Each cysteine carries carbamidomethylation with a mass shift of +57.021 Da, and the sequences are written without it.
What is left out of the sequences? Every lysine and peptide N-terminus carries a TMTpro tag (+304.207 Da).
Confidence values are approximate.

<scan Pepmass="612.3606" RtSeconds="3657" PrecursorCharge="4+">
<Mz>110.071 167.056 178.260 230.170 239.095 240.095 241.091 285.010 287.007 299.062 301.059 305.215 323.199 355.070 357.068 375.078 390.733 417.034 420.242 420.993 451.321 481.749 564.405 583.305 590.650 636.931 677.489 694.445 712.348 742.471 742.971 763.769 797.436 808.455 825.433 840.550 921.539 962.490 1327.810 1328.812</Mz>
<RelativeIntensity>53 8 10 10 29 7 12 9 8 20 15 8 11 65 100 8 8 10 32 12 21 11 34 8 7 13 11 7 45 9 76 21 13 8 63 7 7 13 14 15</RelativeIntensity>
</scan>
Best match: N(deam)YELHPDKYILK
Confidence in the match: 99%
Monoisotopic mass: 2445.4089 Da; Precursor mass error: +1.8 ppm; Explained intensity: 52%; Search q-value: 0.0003
Ion assignments:
742.971  y7(2+)
825.433  b4
110.071  H immonium
712.348  b3
564.405  y2
420.242  b1
451.321  y1
962.490  b5
797.436  a4
636.931  y5(2+)
677.489  y3
481.749  b5(2+)
583.305  b2
808.455  internal PDKY
305.215  intact tag
694.445  y6(2+)
921.539  internal PDKYI
590.650  b9(3+)
840.550  y4

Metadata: Source organism: Mus musculus. Sample details: material: heart. Protein digestion was performed with trypsin. Precursors were fragmented using HCD; instrument: Orbitrap Fusion Lumos.